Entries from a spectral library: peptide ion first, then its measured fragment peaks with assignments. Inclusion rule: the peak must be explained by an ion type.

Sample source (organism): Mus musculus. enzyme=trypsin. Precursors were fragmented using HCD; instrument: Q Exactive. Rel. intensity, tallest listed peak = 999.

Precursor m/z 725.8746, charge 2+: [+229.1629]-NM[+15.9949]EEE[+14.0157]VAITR
158.093 Th, 83 y1-NH3; 175.119 Th, 349 y1
230.171 Th, 819 intact tag; 259.140 Th, 151 y2-NH3
276.167 Th, 56 y2; 316.219 Th, 242 a1
344.214 Th, 235 b1; 427.252 Th, 68 b2-CH4SO
556.294 Th, 87 b3-CH4SO; 693.875 Th, 999 precursor-CH4SO²⁺
702.418 Th, 100 y6; 828.395 Th, 244 b5-CH4SO
831.459 Th, 102 y7; 892.391 Th, 65 b5
927.465 Th, 138 b6-CH4SO; 960.499 Th, 70 y8
998.501 Th, 205 b7-CH4SO; 1043.540 Th, 71 y9-CH4SO
Probability: 85%
Also possible: [+229.1629]-NM[+15.9949]EE[+14.0157]EVAITR, 5%

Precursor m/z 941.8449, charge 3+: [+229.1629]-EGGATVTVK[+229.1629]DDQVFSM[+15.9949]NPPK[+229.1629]
230.170 Th, 964 intact tag; 331.218 Th, 146 a1
359.213 Th, 225 b1; 376.276 Th, 869 y1
416.235 Th, 94 b2; 473.258 Th, 105 b3
473.329 Th, 458 y2; 516.298 Th, 77 a4
544.293 Th, 155 b4; 552.372 Th, 129 y3-H2O
570.382 Th, 999 y3; 645.340 Th, 187 b5
651.396 Th, 97 b9²⁺; 651.897 Th, 121 b9²⁺+i
684.424 Th, 122 y4; 708.909 Th, 286 b10²⁺
744.409 Th, 153 b6; 766.422 Th, 536 b11²⁺
830.452 Th, 343 b12²⁺; 845.457 Th, 92 b7
854.492 Th, 118 y6-CH4SO; 879.987 Th, 155 b13²⁺
920.512 Th, 158 precursor-CH4SO³⁺; 920.845 Th, 350 precursor-CH4SO³⁺+i
953.519 Th, 85 b14²⁺; 954.022 Th, 125 b14²⁺+i
988.033 Th, 63 b15-H2O²⁺; 988.535 Th, 124 b15-H2O²⁺+i
997.036 Th, 73 b15²⁺; 1001.568 Th, 77 y7-CH4SO
Probability: 99%